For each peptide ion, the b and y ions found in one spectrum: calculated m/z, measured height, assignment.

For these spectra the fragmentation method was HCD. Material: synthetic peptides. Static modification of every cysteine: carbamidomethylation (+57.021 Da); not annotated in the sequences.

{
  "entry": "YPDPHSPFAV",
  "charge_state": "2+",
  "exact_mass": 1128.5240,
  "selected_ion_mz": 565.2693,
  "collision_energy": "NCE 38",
  "mz": [1012.452, 966.468, 941.415, 754.388, 697.294, 657.336, 610.262, 520.277, 483.738, 471.211, 433.245, 397.677, 349.151, 336.192, 305.635, 261.123, 189.123, 118.086],
  "I": [6, 6, 14, 44, 40, 8, 15, 35, 8, 5, 31, 12, 19, 9, 12, 15, 78, 100],
  "annotation": ["b9", "y9", "b8", "y7", "b6", "y6", "b5", "y5", "y9 2+", "b8 2+", "y4", "b7 2+", "b6 2+", "y3", "b5 2+", "b2", "y2", "y1"]
}

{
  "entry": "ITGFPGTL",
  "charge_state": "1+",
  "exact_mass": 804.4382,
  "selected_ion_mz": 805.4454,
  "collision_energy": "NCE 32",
  "mz": [674.351, 573.303, 534.292, 516.282, 419.229, 387.224, 290.171, 272.160, 233.150, 215.139],
  "I": [2, 1, 5, 2, 3, 100, 4, 9, 11, 20],
  "annotation": ["b7", "b6", "y5", "b5", "b4", "y4", "y3", "b3", "y2", "b2"]
}

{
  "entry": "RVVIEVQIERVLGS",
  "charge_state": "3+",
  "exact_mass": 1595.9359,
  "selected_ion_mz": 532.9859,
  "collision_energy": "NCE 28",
  "mz": [1000.579, 901.510, 824.499, 773.452, 746.454, 717.943, 696.440, 661.401, 660.367, 611.867, 597.372, 533.816, 531.325, 500.793, 468.329, 451.259, 412.753, 387.229, 355.245, 348.724, 299.190, 276.155, 163.071, 106.050],
  "I": [2, 18, 24, 57, 19, 58, 39, 43, 43, 18, 100, 6, 10, 2, 20, 3, 4, 5, 9, 13, 8, 2, 22, 16],
  "annotation": ["y9", "y8", "b7", "y7", "b13 2+", "b12 2+", "b6", "b11 2+", "y6", "b10 2+", "b5", "b9 2+", "y5", "y9 2+", "b4", "y8 2+", "b7 2+", "y7 2+", "b3", "b6 2+", "b5 2+", "y3", "y2", "y1"]
}

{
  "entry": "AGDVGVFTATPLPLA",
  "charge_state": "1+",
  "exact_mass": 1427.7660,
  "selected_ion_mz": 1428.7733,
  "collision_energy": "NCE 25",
  "mz": [1339.726, 1129.589, 1086.619, 1016.505, 930.529, 919.452, 818.404, 783.461, 747.367, 682.413, 646.320, 611.376, 510.329, 499.251, 400.183, 300.192],
  "I": [13, 56, 5, 10, 18, 100, 37, 13, 26, 6, 20, 45, 61, 23, 4, 55],
  "annotation": ["b14", "b12", "y11", "b11", "y9", "b10", "b9", "y8", "b8", "y7", "b7", "y6", "y5", "b6", "b5", "y3"]
}